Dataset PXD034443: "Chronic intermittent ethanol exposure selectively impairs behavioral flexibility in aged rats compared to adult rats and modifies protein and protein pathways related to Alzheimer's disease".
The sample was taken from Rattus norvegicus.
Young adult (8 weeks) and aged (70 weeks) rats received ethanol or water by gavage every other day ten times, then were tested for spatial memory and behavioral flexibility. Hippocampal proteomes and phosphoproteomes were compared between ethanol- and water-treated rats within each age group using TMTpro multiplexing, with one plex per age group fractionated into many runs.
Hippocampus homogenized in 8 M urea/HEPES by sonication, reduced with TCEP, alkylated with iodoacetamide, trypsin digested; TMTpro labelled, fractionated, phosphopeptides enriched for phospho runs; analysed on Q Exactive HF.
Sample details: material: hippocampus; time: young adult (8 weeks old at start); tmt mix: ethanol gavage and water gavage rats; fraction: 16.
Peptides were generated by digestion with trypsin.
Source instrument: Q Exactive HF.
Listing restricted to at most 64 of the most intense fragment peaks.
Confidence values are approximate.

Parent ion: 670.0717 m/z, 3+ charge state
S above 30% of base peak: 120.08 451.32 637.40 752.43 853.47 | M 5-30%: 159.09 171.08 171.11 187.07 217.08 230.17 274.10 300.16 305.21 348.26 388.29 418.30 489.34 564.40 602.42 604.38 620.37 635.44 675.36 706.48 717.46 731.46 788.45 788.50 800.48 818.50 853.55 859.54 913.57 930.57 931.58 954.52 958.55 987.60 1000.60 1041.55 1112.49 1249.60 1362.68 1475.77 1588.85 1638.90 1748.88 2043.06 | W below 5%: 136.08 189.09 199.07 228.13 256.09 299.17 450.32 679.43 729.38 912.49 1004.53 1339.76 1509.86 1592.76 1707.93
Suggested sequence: VQALTTDISLIFAALK(+304.21)
Confidence: confident
Runners-up: none in contention
Modifications: a TMTpro tag on K16 | Matched intensity: 25% | Bonds covered: 8 of 15 | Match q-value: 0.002 | Measured neutral mass: 2007.193 Da | Order taken from the database: V1-Q2, L4-D7, I8-I11
Fragment matches: 120.08 is F immonium; 228.13 is b(2); 299.17 is b(3); 305.21 is cleaved tag; 451.32 is y(1); 564.40 is y(2); 635.44 is y(3); 706.48 is y(4); 729.38 is b(7); 853.55 is y(5)